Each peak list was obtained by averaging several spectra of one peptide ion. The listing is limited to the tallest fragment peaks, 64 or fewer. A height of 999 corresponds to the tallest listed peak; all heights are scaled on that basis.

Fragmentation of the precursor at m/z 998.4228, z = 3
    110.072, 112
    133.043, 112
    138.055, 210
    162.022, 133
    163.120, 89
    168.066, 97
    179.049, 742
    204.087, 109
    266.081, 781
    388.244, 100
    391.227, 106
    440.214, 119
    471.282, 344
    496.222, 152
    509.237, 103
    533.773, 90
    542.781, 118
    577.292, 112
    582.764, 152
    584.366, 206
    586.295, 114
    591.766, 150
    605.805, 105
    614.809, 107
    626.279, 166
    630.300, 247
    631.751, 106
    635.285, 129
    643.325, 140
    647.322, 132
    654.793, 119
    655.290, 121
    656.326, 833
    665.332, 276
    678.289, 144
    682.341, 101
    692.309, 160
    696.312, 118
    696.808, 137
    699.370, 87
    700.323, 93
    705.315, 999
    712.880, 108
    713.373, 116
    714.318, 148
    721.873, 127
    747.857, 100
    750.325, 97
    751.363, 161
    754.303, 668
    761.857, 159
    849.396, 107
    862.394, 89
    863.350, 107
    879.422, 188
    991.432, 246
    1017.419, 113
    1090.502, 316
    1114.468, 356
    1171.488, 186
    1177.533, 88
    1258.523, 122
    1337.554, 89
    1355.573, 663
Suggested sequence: (+144.10)-SRT(+79.97)LS(+79.97)QSSESGTLPSGPPGHTMEVSC(+57.02)
ID confidence: 0.60
Other contenders: (+144.10)-S(+79.97)RTLS(+79.97)QSSESGTLPSGPPGHTMEVSC(+57.02) - 0.35
The site of the modification is ambiguous.
Organism: Mus musculus
Fragment annotation for the first candidate:
266.081,y2+
179.049,y1+
754.303,b12-H2O++
1355.573,y13+
1114.468,y10+
471.282,b3-H3PO4+
584.366,b4-H3PO4+
879.422,b6-H3PO4+
1171.488,y11+
751.363,b5-H3PO4+
591.766,b9-H3PO4++
714.318,b12-H3PO4++
678.289,y13++
635.285,b10-H3PO4++
1258.523,y12+
440.214,b6-H3PO4++
1017.419,y9+
110.072,immonium H
133.043,immonium C(cam)
631.751,b9-H2O++
682.341,b4+
388.244,b2+
1337.554,y13-H2O+

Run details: Sample organism: Mus musculus. Tandem mass spectra were obtained by HCD.